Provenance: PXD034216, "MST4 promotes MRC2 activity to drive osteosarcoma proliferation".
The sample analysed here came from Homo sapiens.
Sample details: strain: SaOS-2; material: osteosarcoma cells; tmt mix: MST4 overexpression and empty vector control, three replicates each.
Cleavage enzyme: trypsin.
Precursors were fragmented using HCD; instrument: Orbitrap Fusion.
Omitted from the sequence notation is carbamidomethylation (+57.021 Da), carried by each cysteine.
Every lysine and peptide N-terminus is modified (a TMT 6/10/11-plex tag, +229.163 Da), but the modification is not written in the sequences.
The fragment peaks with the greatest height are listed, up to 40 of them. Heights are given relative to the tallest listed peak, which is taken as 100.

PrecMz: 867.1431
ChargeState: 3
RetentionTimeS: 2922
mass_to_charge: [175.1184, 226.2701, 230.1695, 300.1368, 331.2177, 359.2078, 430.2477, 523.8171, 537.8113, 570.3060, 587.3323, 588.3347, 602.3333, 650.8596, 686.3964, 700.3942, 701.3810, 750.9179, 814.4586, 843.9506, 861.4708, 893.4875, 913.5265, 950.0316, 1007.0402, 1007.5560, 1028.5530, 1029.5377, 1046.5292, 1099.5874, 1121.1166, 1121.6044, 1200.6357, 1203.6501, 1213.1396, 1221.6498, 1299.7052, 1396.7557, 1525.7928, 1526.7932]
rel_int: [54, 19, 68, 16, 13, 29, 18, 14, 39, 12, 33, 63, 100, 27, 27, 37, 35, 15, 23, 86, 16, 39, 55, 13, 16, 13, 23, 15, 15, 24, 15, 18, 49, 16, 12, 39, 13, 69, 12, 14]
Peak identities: 175.1184 y1, 230.1695 tag ion, 300.1368 PMA internal, 331.2177 a1, 359.2078 b1, 430.2477 b2, 537.8113 b6²⁺, 570.3060 b4-H2O, 587.3323 y5, 602.3333 b7²⁺, 650.8596 b8²⁺, 700.3942 b9²⁺, 701.3810 y6, 750.9179 b10²⁺, 814.4586 y7, 843.9506 b12²⁺, 861.4708 p-NH3³⁺, 893.4875 b13²⁺, 913.5265 y8, 950.0316 b14²⁺, 1007.0402 b15²⁺, 1028.5530 y9, 1099.5874 y10, 1200.6357 y11, 1203.6501 b7, 1299.7052 y12, 1396.7557 y13, 1525.7928 y14, 1526.7932 y14 iso1
Rank 1: EAGTKEEPVTADVINPMALR
Est. probability: 99%
Modified residues: only the fixed ones
Calculated mass: 2598.4093 Da
Matched intensity: 79%
Cleavages seen: 13 of 19
Protein match: U4/U6.U5 tri-snRNP-associated protein 1 (SART1, O43290)
Residues: 143-162
Observed mass: 2598.407 Da